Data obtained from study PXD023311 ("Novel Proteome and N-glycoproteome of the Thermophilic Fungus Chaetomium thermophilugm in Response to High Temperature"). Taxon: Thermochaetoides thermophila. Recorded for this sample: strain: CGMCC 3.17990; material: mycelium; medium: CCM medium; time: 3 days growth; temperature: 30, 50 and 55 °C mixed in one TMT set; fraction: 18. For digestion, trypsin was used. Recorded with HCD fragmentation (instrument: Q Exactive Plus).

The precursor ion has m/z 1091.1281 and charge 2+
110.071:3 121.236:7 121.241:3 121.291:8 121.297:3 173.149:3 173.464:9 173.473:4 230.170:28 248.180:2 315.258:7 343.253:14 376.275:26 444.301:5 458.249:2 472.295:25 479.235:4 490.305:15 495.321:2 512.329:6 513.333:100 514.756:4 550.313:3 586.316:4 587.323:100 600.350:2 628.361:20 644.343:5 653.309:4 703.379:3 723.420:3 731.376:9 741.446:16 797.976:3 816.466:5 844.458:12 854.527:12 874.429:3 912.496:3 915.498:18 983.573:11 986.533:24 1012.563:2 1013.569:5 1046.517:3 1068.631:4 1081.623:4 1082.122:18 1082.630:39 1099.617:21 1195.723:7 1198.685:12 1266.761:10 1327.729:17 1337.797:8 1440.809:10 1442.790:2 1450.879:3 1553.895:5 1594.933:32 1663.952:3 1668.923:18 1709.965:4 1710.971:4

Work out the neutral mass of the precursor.
Using (m/z − 1.00728) × 2, the mass is 2180.242 Da.

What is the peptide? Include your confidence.
  (+229.16)-LEN(+0.98)GSLAAIVEIIDHK(+229.16), 0.99

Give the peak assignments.
y1 at 376.275, y2 at 513.333, y3 at 628.361, y4 at 741.446, y5 at 854.527, y6 at 983.573, y7 at 1082.630, y8 at 1195.723, y9 at 1266.761, y10 at 1337.797, y11 at 1450.879, y13 at 1594.933, y13²⁺ at 797.976, y14 at 1709.965, b1 at 343.253, b2 at 472.295, b3 at 587.323, b4 at 644.343, b5 at 731.376, b6 at 844.458, b7 at 915.498, b8 at 986.533, b9 at 1099.617, b10 at 1198.685, b11 at 1327.729, b12 at 1440.809, b13 at 1553.895, b14 at 1668.923, y2-H2O at 495.321, a1 at 315.258, a2 at 444.301, a5 at 703.379, a6 at 816.466, precursor-H2O²⁺ at 1082.122, imm(H) at 110.071, whole tag at 230.170, y14+i at 1710.971

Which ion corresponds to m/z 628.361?
The annotation at m/z 628.361 is y3, which stands for the last 3 residues (DHK), charge 1+.

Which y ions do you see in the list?
y1, y2, y3, y4, y5, y6, y7, y8, y9, y10, y11, y13 and y14.

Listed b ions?
b1, b2, b3, b4, b5, b6, b7, b8, b9, b10, b11, b12, b13 and b14.